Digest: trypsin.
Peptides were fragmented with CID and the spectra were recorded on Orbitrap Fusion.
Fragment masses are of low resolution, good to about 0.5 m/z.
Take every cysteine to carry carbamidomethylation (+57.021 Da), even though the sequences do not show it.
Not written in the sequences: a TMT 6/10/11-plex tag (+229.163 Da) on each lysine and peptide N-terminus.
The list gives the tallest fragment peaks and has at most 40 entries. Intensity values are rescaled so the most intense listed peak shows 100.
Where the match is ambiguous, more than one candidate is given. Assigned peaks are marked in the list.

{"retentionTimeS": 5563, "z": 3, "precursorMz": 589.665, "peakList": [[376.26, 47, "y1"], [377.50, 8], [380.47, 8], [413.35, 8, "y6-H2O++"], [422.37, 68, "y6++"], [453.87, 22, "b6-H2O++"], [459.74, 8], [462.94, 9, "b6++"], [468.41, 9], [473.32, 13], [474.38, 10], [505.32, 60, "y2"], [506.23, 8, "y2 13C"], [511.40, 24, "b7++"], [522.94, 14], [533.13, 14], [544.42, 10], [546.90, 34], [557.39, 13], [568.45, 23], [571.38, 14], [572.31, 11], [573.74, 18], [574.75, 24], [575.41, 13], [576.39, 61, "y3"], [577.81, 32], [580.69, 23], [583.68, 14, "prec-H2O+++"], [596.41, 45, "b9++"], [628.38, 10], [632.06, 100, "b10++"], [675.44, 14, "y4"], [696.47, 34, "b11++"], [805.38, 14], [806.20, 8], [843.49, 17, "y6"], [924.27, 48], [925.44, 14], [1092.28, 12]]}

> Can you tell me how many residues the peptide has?
12 amino acid residues.

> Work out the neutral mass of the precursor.
1765.973 Da, where the mass equals 3 times (m/z − 1.00728).

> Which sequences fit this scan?
IGM(+15.99)ETFPAVAEK (prob. 0.99)

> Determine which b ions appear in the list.
b6, b7, b9, b10 and b11.